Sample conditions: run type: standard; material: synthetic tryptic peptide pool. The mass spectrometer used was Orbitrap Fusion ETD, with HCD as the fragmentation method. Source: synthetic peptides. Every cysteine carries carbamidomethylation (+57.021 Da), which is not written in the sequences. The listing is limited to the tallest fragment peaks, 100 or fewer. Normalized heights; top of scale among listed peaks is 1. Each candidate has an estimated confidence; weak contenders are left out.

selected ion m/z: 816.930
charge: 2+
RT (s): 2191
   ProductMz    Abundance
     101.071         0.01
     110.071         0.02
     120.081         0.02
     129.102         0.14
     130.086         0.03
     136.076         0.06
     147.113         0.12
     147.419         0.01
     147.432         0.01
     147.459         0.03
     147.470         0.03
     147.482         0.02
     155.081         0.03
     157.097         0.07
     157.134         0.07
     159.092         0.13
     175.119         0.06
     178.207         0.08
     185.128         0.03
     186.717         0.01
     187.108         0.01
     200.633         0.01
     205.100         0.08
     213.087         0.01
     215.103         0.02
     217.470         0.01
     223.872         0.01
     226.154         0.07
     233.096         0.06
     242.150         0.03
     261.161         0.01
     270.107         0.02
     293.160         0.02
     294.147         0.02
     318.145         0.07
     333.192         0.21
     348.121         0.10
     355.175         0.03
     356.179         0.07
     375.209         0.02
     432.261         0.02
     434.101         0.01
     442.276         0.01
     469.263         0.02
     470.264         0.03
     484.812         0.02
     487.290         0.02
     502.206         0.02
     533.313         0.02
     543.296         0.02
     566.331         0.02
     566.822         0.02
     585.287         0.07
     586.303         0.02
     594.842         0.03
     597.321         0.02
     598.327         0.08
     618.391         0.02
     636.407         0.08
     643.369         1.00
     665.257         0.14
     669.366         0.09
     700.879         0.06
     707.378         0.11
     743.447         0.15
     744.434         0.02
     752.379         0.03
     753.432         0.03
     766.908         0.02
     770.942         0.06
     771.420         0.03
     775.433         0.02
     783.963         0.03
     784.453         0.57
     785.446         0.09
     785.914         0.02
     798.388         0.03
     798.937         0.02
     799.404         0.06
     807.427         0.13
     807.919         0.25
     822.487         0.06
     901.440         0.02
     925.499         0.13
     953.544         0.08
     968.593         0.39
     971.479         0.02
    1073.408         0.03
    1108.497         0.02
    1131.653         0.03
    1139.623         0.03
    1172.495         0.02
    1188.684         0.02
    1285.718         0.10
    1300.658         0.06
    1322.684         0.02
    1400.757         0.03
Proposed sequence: TMDPGYPKPITVWK
Estimated confidence: 0.99
Next best: nothing close
Modified residues: none
Calculated monoisotopic mass: 1631.8382 Da
Share of listed intensity explained: 55%
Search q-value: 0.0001
Observed mass: 1631.845 Da
Order not fixed by the main ion series: T1-M2, P7-K8, P9-I10
Fragment annotation: 129.102 y1-H2O; 130.086 y1-NH3; 136.076 immonium Y; 147.113 y1; 155.081 int PG; 159.092 immonium W; 205.100 a2; 213.087 int DP; 226.154 int PK; 233.096 b2; 270.107 int DPG; 318.145 int PGY; 333.192 y2; 348.121 b3; 432.261 y3; 533.313 y4; 543.296 int PGYPK; 566.331 y9^2+; 594.842 y10^2+; 636.407 int PKPITV; 643.369 y11^2+; 665.257 b6; 700.879 y12^2+; 743.447 y6; 807.919 precursor-H2O^2+; 968.593 y8; 1131.653 y9; 1188.684 y10; 1285.718 y11; 1300.658 b12; 1400.757 y12